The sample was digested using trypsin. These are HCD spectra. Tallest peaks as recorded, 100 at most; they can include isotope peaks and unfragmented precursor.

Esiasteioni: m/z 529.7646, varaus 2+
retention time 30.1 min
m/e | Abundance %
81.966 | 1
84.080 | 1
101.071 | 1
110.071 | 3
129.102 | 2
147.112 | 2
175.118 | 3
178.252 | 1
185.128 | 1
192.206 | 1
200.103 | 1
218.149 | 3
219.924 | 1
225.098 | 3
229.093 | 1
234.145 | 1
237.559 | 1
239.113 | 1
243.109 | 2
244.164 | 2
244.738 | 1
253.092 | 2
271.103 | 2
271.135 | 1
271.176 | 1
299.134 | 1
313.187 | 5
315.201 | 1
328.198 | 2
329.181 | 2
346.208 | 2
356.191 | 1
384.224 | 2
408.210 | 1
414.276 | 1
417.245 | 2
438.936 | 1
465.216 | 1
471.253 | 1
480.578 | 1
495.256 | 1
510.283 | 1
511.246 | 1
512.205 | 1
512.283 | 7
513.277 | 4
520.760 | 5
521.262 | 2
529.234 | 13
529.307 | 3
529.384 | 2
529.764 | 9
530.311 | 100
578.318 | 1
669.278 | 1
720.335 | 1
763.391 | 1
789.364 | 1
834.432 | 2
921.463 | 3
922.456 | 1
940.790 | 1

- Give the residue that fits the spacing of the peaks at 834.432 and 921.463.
  The spacing comes out at 87.031. That corresponds to serine (S), residue mass 87.032.

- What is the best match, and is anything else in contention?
  HSANAGLSSSK - 0.99

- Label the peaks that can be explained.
  147.112 y1+ | 234.145 y2+ | 408.210 y4+ | 578.318 y6+ | 763.391 y8+ | 834.432 y9+ | 921.463 y10+ | 225.098 b2+ | 129.102 y1-H2O+ | 720.335 b8-H2O+ | 520.760 p-H2O++ | 529.764 p++ | 243.109 internal-NAG | 329.181 internal-AGLS | 356.191 internal-NAGL | 84.080 imm K-NH3 | 110.071 imm H | 521.262 p-H2O++ isotope